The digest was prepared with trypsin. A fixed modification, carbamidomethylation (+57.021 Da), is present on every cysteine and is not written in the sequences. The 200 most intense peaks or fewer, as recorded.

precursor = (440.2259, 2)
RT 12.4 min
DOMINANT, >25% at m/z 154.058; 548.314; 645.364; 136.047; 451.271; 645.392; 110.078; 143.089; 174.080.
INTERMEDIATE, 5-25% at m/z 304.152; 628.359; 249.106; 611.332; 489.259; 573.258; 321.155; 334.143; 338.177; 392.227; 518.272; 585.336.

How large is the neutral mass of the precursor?
It comes to 878.437 Da, via (m/z − 1.00728) × 2.

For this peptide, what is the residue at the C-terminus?
Arginine [R].

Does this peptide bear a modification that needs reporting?
Yes. On the peptide: oxidation on M2.

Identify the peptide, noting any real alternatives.
1. SM[+15.9949]PPIYR, probability 99%

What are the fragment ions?
321.155 -> y2-NH3, 338.177 -> y2, 451.271 -> y3, 548.314 -> y4, 645.364 -> y5

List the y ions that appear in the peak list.
y2, y3, y4 and y5.

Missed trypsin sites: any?
No, none.

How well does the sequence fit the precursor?
The mass error is +5.9 ppm, as the calculated m/z is 440.2233.

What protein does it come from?
tRNA 2-thiocytidine(32) synthetase TtcA (B0X69_00150, A0A4Y4XCN1, Helicobacter pylori), residues 156 to 162; number of other genes with the same peptide: 26.